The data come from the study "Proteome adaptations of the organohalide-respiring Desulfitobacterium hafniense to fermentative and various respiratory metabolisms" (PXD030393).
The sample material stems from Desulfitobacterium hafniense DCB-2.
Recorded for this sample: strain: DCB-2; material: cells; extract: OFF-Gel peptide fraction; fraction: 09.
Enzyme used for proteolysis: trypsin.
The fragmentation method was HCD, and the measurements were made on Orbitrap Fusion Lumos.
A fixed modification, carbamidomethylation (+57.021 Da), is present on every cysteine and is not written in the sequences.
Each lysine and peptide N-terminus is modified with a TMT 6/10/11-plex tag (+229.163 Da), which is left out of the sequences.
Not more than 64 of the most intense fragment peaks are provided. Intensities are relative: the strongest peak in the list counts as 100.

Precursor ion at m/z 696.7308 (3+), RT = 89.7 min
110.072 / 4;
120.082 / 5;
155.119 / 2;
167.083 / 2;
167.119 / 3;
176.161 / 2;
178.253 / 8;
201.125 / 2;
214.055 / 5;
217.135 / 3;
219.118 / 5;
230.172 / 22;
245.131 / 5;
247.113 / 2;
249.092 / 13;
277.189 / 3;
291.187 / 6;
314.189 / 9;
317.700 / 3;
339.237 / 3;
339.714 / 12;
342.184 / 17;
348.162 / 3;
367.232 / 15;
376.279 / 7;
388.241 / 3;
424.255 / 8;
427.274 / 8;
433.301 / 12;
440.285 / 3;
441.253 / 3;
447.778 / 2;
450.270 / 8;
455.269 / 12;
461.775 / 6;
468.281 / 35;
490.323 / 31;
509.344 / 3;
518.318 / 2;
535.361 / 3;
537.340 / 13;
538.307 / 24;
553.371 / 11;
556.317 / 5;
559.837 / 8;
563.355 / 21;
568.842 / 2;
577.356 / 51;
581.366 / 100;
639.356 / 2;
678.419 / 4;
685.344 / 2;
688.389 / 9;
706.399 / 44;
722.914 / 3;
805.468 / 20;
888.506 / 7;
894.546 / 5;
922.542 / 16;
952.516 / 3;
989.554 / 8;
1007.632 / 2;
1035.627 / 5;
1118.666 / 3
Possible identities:
#1 HTIPPFITM(+15.99)VESGGK (99%)
Mods: oxidation on M9
Chemical formula: C89[13C]8H156N20[15N]2O26S
Calculated monoisotopic mass: 2087.1491 Da
Precursor mass error: +10.3 ppm
Protein: PEGA domain-containing protein (Dhaf_4294, B8FUM9)
Species: Desulfitobacterium hafniense
Peaks accounted for: 110.07: immonium H; 120.08: immonium F; 217.14: internal PF-28; 219.12: internal M(+15.99)V-28; 230.17: whole tag; 245.13: internal PF; 247.11: internal M(+15.99)V; 249.09: internal TM(+15.99); 291.19: b3^2; 339.24: a1; 339.71: b4^2; 342.18: internal PPF; 348.16: internal TM(+15.99)V; 367.23: b1; 376.28: y1; 388.24: b5^2; 433.30: y2; 440.29: a2; 450.27: b2-18; 455.27: internal IPPF; 461.78: b6^2; 468.28: b2; 490.32: y3; 518.32: b7^2; 553.37: a3; 556.32: internal PPFIT; 559.84: b8-18^2; 563.36: b3-18; 568.84: b8^2; 577.36: y4; 581.37: b3; 678.42: b4; 688.39: y5-18; 706.40: y5; 805.47: y6; 888.51: y7-64; 894.55: a6; 922.54: b6; 989.55: y8-64; 1007.63: a7; 1035.63: b7; 1118.67: b8-18